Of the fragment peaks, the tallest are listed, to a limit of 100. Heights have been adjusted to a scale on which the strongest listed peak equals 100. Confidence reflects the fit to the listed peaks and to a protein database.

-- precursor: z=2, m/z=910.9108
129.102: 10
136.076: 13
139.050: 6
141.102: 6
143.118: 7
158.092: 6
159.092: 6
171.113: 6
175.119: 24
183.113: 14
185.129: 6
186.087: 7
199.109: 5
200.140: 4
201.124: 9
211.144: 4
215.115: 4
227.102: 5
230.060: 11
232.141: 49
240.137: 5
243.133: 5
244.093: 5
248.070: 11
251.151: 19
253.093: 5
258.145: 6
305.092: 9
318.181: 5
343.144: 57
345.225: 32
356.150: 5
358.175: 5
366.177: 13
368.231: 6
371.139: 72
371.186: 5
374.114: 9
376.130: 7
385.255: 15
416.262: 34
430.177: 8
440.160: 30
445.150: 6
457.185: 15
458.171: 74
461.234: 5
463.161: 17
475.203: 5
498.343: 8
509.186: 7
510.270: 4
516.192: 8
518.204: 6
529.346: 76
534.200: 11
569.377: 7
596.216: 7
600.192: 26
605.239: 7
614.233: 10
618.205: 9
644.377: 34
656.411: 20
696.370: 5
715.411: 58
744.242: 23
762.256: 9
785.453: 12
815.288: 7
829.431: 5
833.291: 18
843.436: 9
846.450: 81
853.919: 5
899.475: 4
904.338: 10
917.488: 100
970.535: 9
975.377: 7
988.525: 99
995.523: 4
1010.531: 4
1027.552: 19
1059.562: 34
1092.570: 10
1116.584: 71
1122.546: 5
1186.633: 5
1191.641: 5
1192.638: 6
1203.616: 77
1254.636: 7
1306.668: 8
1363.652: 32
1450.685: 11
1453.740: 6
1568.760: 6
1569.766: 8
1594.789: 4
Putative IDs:
- C[Pyro-carbamidomethyl]GGLSC[Carbamidomethyl]SGAAAMADLALGR | 70%
Precursor neutral mass: 1819.807 Da
Annotation: {"143.12": "int GL-CO", "158.09": "y1-NH3", "171.11": "int GL", "175.12": "y1", "183.11": "int LS-H2O", "185.13": "int LA", "201.12": "int LS", "215.12": "y2-NH3", "230.06": "a3", "232.14": "y2", "240.14": "int GLS-H2O", "248.07": "int SC[Carbamidomethyl]", "258.15": "int GLS", "305.09": "int C[Carbamidomethyl]SG", "343.14": "a4", "345.23": "y3", "371.14": "b4", "376.13": "int C[Carbamidomethyl]SGA", "416.26": "y4", "430.18": "a5", "440.16": "b5-H2O", "458.17": "b5", "529.35": "y5", "600.19": "b6-H2O", "618.21": "b6", "644.38": "y6", "715.41": "y7", "744.24": "b8-H2O", "762.26": "b8", "815.29": "b9-H2O", "829.43": "y8-NH3", "833.29": "b9", "846.45": "y8", "899.48": "y9-H2O", "904.34": "b10", "917.49": "y9", "988.53": "y10", "1059.56": "y11", "1116.58": "y12", "1203.62": "y13", "1363.65": "y14", "1450.69": "y15"}

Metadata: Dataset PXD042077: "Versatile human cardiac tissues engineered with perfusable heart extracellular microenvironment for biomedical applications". The sample was prepared from Sus scrofa domesticus. Conditions of this sample: material: decellularized heart extracellular matrix hydrogel. Digestion of the proteins employed trypsin. Acquired on Q Exactive HF with HCD.